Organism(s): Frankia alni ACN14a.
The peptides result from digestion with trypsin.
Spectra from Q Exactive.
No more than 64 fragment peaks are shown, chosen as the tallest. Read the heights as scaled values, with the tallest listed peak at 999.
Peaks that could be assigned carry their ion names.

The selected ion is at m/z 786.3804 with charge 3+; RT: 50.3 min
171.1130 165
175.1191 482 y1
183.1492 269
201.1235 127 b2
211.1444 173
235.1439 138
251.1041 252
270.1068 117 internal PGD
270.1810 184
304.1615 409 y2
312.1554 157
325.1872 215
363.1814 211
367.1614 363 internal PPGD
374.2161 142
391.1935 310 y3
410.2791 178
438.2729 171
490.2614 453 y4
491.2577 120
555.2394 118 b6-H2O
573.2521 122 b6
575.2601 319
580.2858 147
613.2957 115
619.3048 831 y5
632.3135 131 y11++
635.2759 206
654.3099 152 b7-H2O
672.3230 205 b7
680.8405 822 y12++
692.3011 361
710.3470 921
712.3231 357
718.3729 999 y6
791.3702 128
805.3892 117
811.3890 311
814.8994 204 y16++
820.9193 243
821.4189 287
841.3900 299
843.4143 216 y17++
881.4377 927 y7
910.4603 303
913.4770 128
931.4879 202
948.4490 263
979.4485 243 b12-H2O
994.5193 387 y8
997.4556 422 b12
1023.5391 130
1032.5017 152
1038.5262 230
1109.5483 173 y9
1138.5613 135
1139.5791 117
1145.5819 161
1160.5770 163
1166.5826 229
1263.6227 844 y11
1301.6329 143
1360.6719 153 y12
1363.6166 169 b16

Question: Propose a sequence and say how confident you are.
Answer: LSGEGEVGPGGGPPGDLYVEVSER (confidence 99%)

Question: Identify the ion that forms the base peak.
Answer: m/z 718.3729 corresponds to y6, i.e. the last 6 residues (VEVSER), charge 1+.

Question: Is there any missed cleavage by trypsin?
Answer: The peptide contains none.